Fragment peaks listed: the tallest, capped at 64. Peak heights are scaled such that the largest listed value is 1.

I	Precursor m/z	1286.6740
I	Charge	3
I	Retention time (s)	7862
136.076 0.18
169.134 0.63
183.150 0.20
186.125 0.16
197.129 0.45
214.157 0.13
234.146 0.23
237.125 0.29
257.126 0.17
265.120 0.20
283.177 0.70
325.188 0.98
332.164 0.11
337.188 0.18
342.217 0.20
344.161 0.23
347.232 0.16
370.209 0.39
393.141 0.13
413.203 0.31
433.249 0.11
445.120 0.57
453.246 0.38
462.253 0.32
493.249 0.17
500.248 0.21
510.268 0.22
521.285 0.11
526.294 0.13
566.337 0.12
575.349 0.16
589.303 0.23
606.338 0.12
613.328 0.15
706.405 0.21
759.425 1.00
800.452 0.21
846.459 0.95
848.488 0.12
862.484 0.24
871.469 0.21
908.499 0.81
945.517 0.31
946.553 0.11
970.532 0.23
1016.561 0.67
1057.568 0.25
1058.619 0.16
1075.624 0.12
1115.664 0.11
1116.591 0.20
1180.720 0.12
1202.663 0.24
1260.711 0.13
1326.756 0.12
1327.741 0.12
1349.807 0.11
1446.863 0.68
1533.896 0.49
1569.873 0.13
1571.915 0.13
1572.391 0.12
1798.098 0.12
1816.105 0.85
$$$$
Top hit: YTPVQQGPVGVNVTYGGDPIPK(+57.02)SPFSVAVSPSLDLSK (confidence 35%)
Neutral mass: 3857.000 Da
Peak labels: 136.076 = immonium Y, 234.146 = y2, 237.125 = a2, 265.120 = b2, 325.188 = int(PVQ), 332.164 = int(SPF), 344.161 = b3-H2O, 347.232 = y3, 370.209 = int(PK(+57.02)S), 393.141 = int(YGGD), 413.203 = int(PSLD), 453.246 = int(PVQQ), 462.253 = y4, 510.268 = int(PVQQG), 526.294 = int(PSLDL), 566.337 = int(PVGVNV), 575.349 = y5, 589.303 = b5, 613.328 = int(PSLDLS), 759.425 = y7, 846.459 = y8, 908.499 = y17²⁺, 945.517 = y9, 1016.561 = y10, 1115.664 = y11, 1202.663 = y12

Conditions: Source organism: Homo sapiens. Digestion: trypsin. Measured on LTQ (HCD).